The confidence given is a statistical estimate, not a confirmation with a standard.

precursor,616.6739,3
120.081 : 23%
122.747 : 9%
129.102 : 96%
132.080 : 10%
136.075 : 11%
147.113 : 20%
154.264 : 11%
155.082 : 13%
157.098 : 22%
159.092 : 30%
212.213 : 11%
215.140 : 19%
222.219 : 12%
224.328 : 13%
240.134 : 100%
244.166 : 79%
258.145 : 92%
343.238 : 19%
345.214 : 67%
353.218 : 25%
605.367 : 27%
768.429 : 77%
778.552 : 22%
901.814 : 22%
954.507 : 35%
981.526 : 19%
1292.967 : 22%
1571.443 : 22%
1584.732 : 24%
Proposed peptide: GVTLPGAGAGIWYFITPK (prob. 90%)
Mods: none | Formula: C90H134N20O22 | Calculated monoisotopic mass: 1846.9982 Da | Mass error: +0.9 ppm | Bond coverage: 8 of 17 | Protein match: Sodium- and chloride-dependent glycine transporter 2 (SLC6A5, Q9Y345) | Organism: Homo sapiens | Neutral mass: 1847.000 Da | Residues whose order the peaks leave open: G1-V2, L4-I11, F14-I15
Annotation: 147.11 is y1 | 244.17 is y2 | 345.21 is y3 | 605.37 is y5 | 768.43 is y6 | 954.51 is y7 | 157.10 is b2 | 258.15 is b3 | 240.13 is b3-H2O | 353.22 is b4-H2O | 129.10 is a2 | 155.08 is internal PG | 215.14 is internal TL | 120.08 is imm(F) | 136.08 is imm(Y) | 159.09 is imm(W)

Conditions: Sample organism: Homo sapiens. Digested with trypsin. Peptides were fragmented with HCD.